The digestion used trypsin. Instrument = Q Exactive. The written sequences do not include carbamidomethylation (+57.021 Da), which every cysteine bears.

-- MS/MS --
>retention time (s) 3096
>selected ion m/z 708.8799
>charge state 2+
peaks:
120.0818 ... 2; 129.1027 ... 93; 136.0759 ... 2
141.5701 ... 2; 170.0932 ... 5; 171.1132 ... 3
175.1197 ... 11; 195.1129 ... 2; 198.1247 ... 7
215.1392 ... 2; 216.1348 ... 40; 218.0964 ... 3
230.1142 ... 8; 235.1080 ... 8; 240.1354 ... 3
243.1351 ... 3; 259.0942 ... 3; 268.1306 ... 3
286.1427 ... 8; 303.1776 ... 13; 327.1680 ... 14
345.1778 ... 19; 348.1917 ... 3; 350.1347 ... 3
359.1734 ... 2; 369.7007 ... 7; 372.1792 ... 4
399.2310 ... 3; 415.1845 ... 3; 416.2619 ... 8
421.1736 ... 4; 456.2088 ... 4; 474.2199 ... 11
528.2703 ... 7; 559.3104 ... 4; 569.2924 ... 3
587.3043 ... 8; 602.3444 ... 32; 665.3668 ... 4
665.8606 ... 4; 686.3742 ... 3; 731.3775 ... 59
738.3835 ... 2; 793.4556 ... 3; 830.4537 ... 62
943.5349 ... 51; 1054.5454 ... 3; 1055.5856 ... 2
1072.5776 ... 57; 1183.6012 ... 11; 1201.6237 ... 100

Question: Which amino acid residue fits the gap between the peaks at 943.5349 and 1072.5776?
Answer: The residue mass of glutamate (E) is 129.0426, which matches the gap of 129.0427.

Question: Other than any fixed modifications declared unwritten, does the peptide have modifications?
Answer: None to report.

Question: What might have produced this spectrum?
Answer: SKEELVEWIGAR
Probability: 0.99

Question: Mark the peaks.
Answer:
175.12  y1
303.18  y3
416.26  y4
602.34  y5
830.45  y7
943.53  y8
1072.58  y9
1201.62  y10
665.37  y11^2+
216.13  b2
345.18  b3
474.22  b4
587.30  b5
686.37  b6
198.12  b2-H2O
327.17  b3-H2O
456.21  b4-H2O
569.29  b5-H2O
559.31  a5
171.11  internal-IG
215.14  internal-EL-CO
243.14  internal-EL
259.09  internal-EE
372.18  internal-EEL

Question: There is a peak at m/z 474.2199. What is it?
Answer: The m/z 474.2199 peak is b4, meaning the first 4 residues (SKEE), charge 1+.

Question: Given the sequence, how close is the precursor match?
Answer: A theoretical m/z of 708.8777 puts the error at +3.1 ppm.

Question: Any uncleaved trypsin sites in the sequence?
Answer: No cut occurred after K2, so the count is 1.